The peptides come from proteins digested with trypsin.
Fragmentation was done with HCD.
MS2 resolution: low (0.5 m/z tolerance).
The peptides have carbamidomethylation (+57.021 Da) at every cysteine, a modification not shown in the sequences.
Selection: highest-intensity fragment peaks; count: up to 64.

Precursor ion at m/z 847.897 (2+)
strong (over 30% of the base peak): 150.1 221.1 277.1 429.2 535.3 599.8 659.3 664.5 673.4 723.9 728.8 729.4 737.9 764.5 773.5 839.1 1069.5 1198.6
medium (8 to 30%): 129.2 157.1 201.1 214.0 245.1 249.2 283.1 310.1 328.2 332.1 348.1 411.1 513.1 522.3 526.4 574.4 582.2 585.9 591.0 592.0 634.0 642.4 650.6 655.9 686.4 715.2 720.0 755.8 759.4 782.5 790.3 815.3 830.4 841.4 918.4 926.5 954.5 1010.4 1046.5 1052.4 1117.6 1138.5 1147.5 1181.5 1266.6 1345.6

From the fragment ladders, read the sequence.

The precursor's neutral mass is 1693.779 Da, given m/z 847.897 and charge 2+.

The y series is read from the C-terminus and starts from water plus a proton (19.018):
y1 150.1: +131.1 = M
y2 221.1: +71.0 = A
y 1010.4: +789.3 = a gap, not read here
y 1138.5: +128.1 = K/Q
y 1266.6: +128.1 = K/Q
What remains between the final y ion and the whole peptide (MH+)? 428.2 = a gap, not read here

The b ladder begins at 1.007 (a proton) and is read from the N-terminus:
b 157.1: +156.1 = maybe R, or G + V; order not shown
b 214.0: +56.9 = G
b 328.2: +114.2 = N
b 429.2: +101.0 = T
b 841.4: +412.2 = a gap, not read here
b 954.5: +113.1 = L/I
b 1069.5: +115.0 = D
b 1198.6: +129.1 = E
b 1345.6: +147.0 = F
Whole peptide (MH+, less water) minus the last b ion: 331.2 = a gap, not read here

Joining the ladders at b 841.4 and y 1010.4: 156.0 = R
Joining the ladders at b 1345.6 and y 221.1: 129.1 = E

Combined: <156.1>GNT(K/Q)(K/Q)RLDEFEAM. These steps give only the mass of each gap. Each L may be isoleucine.

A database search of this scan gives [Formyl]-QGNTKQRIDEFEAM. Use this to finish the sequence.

[Formyl]-Q weighs 156.053, for the gap of 156.1.
The peptide's calculated mass is 1693.773 Da.

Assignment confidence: 90%
Identified fragments: {"y1": 150.1, "y2": 221.1, "y8": 1010.4, "y9": 1138.5, "y10": 1266.6, "y10^2+": 634.0, "b1": 157.1, "b2": 214.0, "b3": 328.2, "b4": 429.2, "b7": 841.4, "b8": 954.5, "b9": 1069.5, "b9^2+": 535.3, "b10": 1198.6, "b10^2+": 599.8, "b11": 1345.6, "b11^2+": 673.4, "b12^2+": 737.9, "b13^2+": 773.5, "y3-H2O": 332.1, "b3-H2O": 310.1, "b4-H2O": 411.1, "b9-NH3": 1052.4, "b10-NH3": 1181.5, "a1": 129.2, "a8": 926.5, "parent-H2O^2+": 839.1}